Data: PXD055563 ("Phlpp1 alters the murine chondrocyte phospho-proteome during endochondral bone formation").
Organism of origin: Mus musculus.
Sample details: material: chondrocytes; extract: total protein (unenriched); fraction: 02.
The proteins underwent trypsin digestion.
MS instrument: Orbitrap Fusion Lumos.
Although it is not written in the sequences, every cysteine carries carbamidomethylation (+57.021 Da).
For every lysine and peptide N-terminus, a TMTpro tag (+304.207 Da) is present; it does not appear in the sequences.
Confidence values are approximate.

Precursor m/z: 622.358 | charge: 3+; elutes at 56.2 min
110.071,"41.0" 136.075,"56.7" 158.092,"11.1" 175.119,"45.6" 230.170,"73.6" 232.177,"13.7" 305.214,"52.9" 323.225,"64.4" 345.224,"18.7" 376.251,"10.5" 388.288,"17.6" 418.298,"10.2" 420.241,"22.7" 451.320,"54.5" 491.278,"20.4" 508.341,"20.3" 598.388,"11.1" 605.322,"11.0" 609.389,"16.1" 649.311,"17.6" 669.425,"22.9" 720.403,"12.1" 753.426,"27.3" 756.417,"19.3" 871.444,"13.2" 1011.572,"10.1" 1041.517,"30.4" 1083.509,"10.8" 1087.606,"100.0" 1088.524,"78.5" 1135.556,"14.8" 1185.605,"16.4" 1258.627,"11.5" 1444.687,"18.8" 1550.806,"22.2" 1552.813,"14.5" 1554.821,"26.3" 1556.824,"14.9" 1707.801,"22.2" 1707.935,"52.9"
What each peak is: y(1) at 451.320, y(2) at 598.388, y(3) at 669.425, b(1) at 420.241, b(3) at 649.311, whole tag at 305.214
Putative peptide: DNDKDAFK
Estimated confidence: good, 90%
Intensity explained: 16%; Bonds covered: 5 of 7; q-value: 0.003; Protein match: Protein ELYS (Ahctf1, Q8CJF7); Position in protein: 1368-1375; Neutral mass: 1864.052 Da